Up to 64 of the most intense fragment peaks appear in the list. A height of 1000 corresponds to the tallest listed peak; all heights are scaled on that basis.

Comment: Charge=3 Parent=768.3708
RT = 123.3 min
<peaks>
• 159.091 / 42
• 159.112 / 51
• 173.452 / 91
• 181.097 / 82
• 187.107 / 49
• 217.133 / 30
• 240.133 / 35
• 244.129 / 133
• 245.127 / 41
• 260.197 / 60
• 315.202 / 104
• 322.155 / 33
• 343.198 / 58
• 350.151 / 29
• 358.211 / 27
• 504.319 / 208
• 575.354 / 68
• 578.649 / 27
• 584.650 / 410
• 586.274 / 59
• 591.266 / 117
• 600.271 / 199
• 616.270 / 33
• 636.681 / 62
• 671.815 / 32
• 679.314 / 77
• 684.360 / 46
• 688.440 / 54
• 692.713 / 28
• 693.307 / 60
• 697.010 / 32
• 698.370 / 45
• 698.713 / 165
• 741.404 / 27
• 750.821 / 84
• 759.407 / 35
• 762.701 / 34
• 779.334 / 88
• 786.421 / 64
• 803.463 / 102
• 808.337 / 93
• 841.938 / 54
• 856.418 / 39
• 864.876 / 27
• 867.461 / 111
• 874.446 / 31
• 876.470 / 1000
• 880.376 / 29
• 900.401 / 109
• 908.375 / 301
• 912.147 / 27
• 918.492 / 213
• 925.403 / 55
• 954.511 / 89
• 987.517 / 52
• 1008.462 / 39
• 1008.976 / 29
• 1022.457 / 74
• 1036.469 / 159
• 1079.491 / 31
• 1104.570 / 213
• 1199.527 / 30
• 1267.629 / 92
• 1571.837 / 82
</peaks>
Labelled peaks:
y2 260.197
y4 504.319
y5 575.354
y6 688.440
y7 803.463
y8 918.492
y9 1104.570
y10 1267.629
y11^2+ 698.370
b5 616.270
b6 779.334
b7 908.375
b8 1036.469
b9 1199.527
b9^2+ 600.271
b10^2+ 693.307
b11^2+ 750.821
b12^2+ 808.337
b13^2+ 864.876
b14^2+ 900.401
b16^2+ 1022.457
b9-18^2+ 591.266
a7 880.376
prec-17^3+ 762.701
internal-PF-28 217.133
internal-PF 245.127
internal-YW-28 322.155
internal-YW 350.151
internal-PFI 358.211
imm. W 159.091
Peptide call: TDRENYEKYWDDIAPFIK
ID confidence: 99%
Modified residues: none | Molecular formula: C106H151N25O33 | Monoisotopic mass: 2302.0906 Da | Stretches of unproven order: T1-N5, P15-F16, I17-K18

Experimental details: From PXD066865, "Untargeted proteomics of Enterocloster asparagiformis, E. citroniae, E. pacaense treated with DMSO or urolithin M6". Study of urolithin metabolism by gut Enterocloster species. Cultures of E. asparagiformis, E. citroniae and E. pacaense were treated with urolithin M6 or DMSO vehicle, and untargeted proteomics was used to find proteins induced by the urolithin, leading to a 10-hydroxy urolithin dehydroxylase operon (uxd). Sample details: material: cell lysate; treatment: vehicle (DMSO); time: 4 h. The proteins were cleaved with trypsin. Spectrometer: Orbitrap Fusion.